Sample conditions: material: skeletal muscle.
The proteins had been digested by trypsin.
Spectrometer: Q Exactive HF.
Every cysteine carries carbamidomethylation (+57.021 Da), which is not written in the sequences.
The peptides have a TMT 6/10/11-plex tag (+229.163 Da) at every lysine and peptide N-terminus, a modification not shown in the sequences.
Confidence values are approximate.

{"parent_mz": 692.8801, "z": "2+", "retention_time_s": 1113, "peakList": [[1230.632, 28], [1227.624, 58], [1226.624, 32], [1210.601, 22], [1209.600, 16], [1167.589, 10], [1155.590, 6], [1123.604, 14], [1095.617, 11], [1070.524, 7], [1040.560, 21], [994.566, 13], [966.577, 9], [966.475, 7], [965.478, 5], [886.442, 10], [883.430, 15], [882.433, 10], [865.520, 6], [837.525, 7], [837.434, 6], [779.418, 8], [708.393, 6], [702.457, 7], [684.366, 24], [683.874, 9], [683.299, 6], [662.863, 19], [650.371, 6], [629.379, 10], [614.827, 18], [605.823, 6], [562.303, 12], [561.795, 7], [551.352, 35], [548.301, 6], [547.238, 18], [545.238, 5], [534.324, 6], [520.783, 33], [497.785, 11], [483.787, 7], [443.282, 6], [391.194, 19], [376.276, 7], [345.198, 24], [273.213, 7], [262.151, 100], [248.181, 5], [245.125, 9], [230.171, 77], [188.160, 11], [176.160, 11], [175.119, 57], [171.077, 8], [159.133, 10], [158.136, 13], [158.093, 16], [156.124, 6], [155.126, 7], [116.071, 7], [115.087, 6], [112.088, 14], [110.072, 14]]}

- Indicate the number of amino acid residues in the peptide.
  7 amino acid residues.

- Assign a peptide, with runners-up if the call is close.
    DKYEESR, 0.99

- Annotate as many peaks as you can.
  imm. R-NH3 = 112.088; y1-NH3 = 158.093; y1 = 175.119; cleaved tag = 230.171; y2-NH3 = 245.125; y2 = 262.151; b1 = 345.198; y3 = 391.194; b4++ = 497.785; y6++ = 520.783; b5++ = 562.303; b6++ = 605.823; int KYE = 650.371; y5 = 683.299; precursor-H2O++ = 683.874; precursor-NH3++ = 684.366; b2 = 702.457; int KYEE = 779.418; a3 = 837.525; b3 = 865.520; b4 = 994.566; y6 = 1040.560; a5 = 1095.617; b5 = 1123.604